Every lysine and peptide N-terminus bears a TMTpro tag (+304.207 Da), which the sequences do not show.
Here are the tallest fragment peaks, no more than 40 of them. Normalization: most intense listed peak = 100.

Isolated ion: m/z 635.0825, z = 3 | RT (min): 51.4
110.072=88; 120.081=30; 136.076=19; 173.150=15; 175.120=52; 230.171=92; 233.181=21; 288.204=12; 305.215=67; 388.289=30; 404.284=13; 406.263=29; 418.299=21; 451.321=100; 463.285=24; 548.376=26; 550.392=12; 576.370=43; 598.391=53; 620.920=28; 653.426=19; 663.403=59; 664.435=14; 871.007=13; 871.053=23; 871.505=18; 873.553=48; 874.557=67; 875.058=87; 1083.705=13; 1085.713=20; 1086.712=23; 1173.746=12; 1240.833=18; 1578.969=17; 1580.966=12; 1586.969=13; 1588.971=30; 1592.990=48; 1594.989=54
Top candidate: TGLSPLKFK (99%)
Modifications: only the fixed ones; Molecular formula: C71[13C]21H154N14[15N]6O21; Calculated mass: 1902.2124 Da; Mass error: +7.0 ppm; Bond coverage: 6 of 8; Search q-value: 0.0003; Protein: CDGSH iron-sulfur domain-containing protein 3, mitochondrial (Cisd3, B1AR13); Taxon: Mus musculus; Measured neutral mass: 1902.226 Da; Residues whose order the peaks leave open: P5-K7
Assigned peaks: 120.081 Imm-F | 305.215 cleaved tag | 406.263 b1 | 451.321 y1 | 463.285 b2 | 548.376 a3 | 576.370 b3 | 598.391 y2 | 620.920 y5++ | 653.426 b7++ | 663.403 b4 | 664.435 y6++ | 1240.833 y5

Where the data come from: Taxonomy: Mus musculus. Recorded for this sample: run type: fraction series; material: liver; fraction: 22. Proteins were subjected to digestion with trypsin. Spectra were recorded on Orbitrap Exploris 480 using HCD fragmentation.